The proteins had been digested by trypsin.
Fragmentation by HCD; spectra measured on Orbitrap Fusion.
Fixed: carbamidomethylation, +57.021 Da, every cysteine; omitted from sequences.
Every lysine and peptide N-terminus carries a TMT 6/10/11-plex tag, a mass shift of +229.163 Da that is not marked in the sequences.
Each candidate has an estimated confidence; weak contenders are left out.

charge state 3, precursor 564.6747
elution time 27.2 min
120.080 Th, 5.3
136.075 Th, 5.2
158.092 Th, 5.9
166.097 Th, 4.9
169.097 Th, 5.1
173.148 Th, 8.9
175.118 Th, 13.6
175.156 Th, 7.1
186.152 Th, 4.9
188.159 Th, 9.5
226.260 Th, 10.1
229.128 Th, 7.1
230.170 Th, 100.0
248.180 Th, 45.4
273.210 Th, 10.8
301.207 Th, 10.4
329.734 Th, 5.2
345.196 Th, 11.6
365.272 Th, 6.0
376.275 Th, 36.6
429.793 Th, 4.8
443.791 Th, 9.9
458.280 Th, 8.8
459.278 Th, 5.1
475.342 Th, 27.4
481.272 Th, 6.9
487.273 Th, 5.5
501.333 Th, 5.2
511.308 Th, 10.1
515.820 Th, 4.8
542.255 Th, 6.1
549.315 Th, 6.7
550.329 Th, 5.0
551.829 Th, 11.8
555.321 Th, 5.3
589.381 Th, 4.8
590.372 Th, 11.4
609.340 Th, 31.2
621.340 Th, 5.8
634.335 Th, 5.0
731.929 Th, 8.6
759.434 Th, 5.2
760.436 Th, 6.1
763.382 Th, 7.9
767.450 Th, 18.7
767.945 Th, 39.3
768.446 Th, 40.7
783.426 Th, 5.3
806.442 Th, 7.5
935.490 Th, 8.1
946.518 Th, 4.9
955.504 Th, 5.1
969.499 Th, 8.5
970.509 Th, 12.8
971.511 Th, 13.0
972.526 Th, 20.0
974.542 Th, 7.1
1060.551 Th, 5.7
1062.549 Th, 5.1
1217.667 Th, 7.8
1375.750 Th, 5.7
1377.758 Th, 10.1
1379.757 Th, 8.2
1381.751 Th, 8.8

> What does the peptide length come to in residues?
The peptide has 9 residues.

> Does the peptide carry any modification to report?
No modification to report.

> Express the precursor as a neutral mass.
M = (m/z − 1.00728) × 3 = 1691.002 Da.

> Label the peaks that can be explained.
230.170 [tag ion]; 273.210 [a1]; 301.207 [b1]; 329.734 [b2²⁺]; 376.275 [y1]; 443.791 [b4²⁺]; 475.342 [y2]; 551.829 [b6²⁺]; 590.372 [y3]; 609.340 [b7²⁺]; 806.442 [y5]; 935.490 [y6]; 1217.667 [b7]

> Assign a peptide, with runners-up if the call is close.
AKVETDDVK
Conf.: 99%
Not ruled out: nothing close